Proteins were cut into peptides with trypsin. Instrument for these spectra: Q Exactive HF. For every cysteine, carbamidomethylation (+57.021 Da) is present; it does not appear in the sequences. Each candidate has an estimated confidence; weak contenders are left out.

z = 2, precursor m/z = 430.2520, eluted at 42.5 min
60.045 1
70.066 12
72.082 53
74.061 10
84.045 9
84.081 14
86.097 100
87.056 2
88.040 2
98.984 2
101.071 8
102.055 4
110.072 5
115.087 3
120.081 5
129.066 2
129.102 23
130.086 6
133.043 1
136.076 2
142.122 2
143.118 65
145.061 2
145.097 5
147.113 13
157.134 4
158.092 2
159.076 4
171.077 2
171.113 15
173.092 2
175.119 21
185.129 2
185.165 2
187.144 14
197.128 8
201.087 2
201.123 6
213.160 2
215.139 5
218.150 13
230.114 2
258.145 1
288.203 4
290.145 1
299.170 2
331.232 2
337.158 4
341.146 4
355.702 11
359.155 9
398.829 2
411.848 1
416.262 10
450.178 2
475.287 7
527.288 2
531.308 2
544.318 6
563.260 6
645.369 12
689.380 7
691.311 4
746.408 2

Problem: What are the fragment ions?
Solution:
175.12 → y1+
288.20 → y2+
416.26 → y4+
544.32 → y5+
645.37 → y6+
746.41 → y7+
215.14 → b2+
158.09 → y1-NH3+
527.29 → y5-NH3+
197.13 → b2-H2O+
187.14 → a2+
74.06 → immonium T
84.05 → immonium Q-NH3
86.10 → immonium L/I
101.07 → immonium Q

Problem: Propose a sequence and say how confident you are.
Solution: ITTQGAIR
How sure: firm, 99%

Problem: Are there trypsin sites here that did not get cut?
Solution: None were missed.